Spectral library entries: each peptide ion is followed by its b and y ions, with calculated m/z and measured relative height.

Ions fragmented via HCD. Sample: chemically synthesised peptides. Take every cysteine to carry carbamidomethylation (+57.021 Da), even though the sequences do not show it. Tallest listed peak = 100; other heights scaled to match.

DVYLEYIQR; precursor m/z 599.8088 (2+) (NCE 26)
175.119  5 y1 | 215.103  30 b2 | 303.178  11 y2 | 378.166  48 b3 | 411.229  2 y6++ | 416.262  16 y3 | 491.250  11 b4 | 492.761  27 y7++ | 579.325  53 y4 | 620.293  7 b5 |
708.367  100 y5 | 783.356  3 b6 | 821.452  65 y6 | 984.515  54 y7

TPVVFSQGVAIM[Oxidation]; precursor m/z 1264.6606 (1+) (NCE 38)
166.053  31 y1 | 199.108  33 b2 | 279.137  15 y2 | 298.176  100 b3 | 350.174  5 y3 | 397.245  50 b4 | 544.313  9 b5 | 631.345  2 b6 | 816.425  5 b8

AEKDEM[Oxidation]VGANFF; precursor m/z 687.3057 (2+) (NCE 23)
166.086  19 y1 | 201.087  8 b2 | 313.155  47 y2 | 329.182  2 b3 | 427.198  9 y3 | 438.692  4 b8++ | 444.209  5 b4 | 474.211  6 b9++ | 498.235  3 y4 | 531.232  33 b10++ |
555.256  17 y5 | 573.251  11 b5 | 587.266  2 y10++ | 604.766  100 b11++ | 651.787  1 y11++ | 654.325  11 y6 | 720.287  18 b6 | 801.360  6 y7 | 819.355  40 b7 | 876.377  10 b8 |
930.403  1 y8 | 947.414  26 b9 | 1045.430  4 y9 | 1061.457  48 b10 | 1173.525  7 y10 | 1208.525  10 b11

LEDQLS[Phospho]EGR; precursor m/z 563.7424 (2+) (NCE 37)
175.119  42 y1 | 232.140  83 y2 | 243.134  100 b2 | 358.161  23 b3 | 361.183  35 y3 | 486.219  7 b4 | 528.181  27 y4 | 884.351  17 y7

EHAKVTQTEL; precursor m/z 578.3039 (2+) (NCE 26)
132.102  14 y1 | 261.145  15 y2 | 267.109  52 b2 | 338.146  12 b3 | 362.192  29 y3 | 397.711  7 b7++ | 448.235  30 b8++ | 466.241  4 b4 | 490.251  17 y4 | 512.757  100 b9++ |
513.783  26 y9++ | 565.309  12 b5 | 591.298  8 y5 | 666.357  12 b6 | 794.416  36 b7 | 818.462  16 y7 | 889.499  62 y8 | 895.463  29 b8 | 1024.506  14 b9

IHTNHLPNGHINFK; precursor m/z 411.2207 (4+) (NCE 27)
147.113  22 y1 | 251.150  34 b2 | 294.181  12 y2 | 302.154  48 b5++ | 309.500  3 y8+++ | 309.831  4 b8+++ | 329.687  5 y5++ | 347.194  4 y9+++ | 352.198  3 b3 | 358.198  4 y6++ |
358.696  9 b6++ | 374.525  72 b10+++ | 392.881  6 y10+++ | 408.224  19 y3 | 415.219  16 y7++ | 430.895  15 y11+++ | 463.746  100 y8++ | 464.243  68 b8++ | 464.577  15 y12+++ | 466.241  13 b4 |
499.257  4 b13+++ | 510.264  10 y13+++ | 520.288  11 y9++ | 521.308  19 y4 | 561.284  5 b10++ | 588.817  4 y10++ | 603.300  57 b5 | 658.367  6 y5 | 715.389  19 y6 | 716.384  10 b6 |
829.432  25 y7 | 926.484  14 y8 | 927.480  9 b8

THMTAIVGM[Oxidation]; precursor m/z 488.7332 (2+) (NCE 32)
166.053  100 y1 | 223.075  100 y2 | 239.114  29 b2 | 322.143  17 y3 | 370.154  22 b3 | 406.210  2 b8++ | 471.202  12 b4 | 542.239  51 b5 | 607.312  1 y6 | 655.323  43 b6 |
754.392  9 b7 | 811.413  8 b8

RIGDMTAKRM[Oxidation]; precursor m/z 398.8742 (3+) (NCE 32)
166.053  2 y1 | 261.147  3 y4++ | 270.192  3 b2 | 311.671  3 y5++ | 322.154  3 y2 | 327.214  6 b3 | 377.191  3 y6++ | 442.241  100 b4 | 450.249  9 y3 | 515.285  2 b9++ |
521.286  14 y4 | 573.281  20 b5 | 622.334  7 y5 | 674.329  4 b6 | 745.366  2 b7